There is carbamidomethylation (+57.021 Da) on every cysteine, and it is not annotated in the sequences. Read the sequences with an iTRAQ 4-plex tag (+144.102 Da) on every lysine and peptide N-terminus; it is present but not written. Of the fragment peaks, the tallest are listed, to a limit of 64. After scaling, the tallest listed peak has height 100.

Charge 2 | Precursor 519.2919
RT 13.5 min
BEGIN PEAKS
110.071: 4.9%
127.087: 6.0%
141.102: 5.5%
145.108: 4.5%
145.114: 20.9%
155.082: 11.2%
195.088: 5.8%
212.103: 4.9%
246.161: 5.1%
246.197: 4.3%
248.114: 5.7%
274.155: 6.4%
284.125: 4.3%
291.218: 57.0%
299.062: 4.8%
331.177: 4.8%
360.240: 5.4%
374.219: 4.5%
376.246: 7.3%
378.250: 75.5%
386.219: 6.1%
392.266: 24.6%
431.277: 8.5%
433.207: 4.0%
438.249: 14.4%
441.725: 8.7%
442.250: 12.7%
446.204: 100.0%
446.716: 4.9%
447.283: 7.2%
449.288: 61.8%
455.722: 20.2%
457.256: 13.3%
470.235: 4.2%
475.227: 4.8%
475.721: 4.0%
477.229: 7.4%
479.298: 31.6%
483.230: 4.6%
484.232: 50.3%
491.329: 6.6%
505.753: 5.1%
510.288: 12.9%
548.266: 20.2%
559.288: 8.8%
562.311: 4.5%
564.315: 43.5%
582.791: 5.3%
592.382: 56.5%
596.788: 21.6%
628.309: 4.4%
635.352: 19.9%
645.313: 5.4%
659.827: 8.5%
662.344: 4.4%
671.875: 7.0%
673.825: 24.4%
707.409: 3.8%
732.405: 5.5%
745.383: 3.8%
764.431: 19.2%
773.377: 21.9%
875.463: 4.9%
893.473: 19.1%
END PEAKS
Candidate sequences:
- EGDLSTK, probability 99%
Mods: only the fixed ones | Calculated monoisotopic mass: 1036.5644 Da | Error: +4.6 ppm | Share of listed intensity explained: 34% | Organism: Homo sapiens | Measured neutral mass: 1036.569 Da | Residues whose order the peaks leave open: none
Explained peaks: 291.218 y1, 392.266 y2, 479.298 y3, 592.382 y4, 707.409 y5, 764.431 y6, 274.155 b1, 331.177 b2, 446.204 b3, 559.288 b4, 628.309 b5-H2O, 246.161 a1, 510.288 parent-H2O++

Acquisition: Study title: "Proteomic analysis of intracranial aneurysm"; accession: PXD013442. The analysed material came from Homo sapiens. Pooled tissue disrupted in liquid nitrogen, lysed in 0.5% SDS/100 mM TEAB, BCA assay; serum pooled and depleted with MARS-14 column; iTRAQ labelling; LC-MS/MS on LTQ Orbitrap. Sample details: material: brain vessel tissue; groups in itraq mix: control and three intracranial aneurysm subgroups (pooled). The digest was prepared with trypsin. MS instrument: LTQ Orbitrap | fragmentation: HCD.